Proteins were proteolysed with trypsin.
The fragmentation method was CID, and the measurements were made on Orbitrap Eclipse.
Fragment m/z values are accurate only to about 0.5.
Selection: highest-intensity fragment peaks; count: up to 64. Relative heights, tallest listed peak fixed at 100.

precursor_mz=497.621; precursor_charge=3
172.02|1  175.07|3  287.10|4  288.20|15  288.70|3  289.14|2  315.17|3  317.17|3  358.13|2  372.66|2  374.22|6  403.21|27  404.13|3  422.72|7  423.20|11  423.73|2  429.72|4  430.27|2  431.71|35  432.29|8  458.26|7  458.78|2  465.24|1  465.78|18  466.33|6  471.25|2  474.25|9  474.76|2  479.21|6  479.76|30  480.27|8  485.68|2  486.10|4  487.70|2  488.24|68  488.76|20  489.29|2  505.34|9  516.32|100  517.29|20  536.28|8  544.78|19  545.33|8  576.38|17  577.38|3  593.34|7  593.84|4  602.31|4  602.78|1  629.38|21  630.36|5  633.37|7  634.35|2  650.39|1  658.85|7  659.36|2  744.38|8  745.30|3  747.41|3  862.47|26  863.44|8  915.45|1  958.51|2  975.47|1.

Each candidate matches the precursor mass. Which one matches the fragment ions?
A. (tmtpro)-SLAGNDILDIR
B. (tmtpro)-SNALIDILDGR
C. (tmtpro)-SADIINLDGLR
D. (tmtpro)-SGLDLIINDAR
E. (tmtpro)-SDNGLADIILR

A
Count the b and y ions that match: 17 for A, 4 for B, 3 for C, 3 for D and 5 for E.

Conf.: very high
Matched peaks: {"175.07": "y1", "288.20": "y2", "403.21": "y3", "516.32": "y4", "629.38": "y5", "315.17": "y5++", "744.38": "y6", "372.66": "y6++", "429.72": "y7++", "915.45": "y8", "458.26": "y8++", "505.34": "b2", "576.38": "b3", "633.37": "b4", "747.41": "b5", "374.22": "b5++", "862.47": "b6", "431.71": "b6++", "488.24": "b7++", "544.78": "b8++", "602.31": "b9++", "658.85": "b10++", "422.72": "b6-H2O++", "593.34": "b9-H2O++", "479.76": "b7-H2O++ or b7-NH3++", "404.13": "y3 iso1", "517.29": "y4 iso1", "577.38": "b3 iso1", "630.36": "y5 iso1", "634.35": "b4 iso1", "745.30": "y6 iso1", "863.44": "b6 iso1"}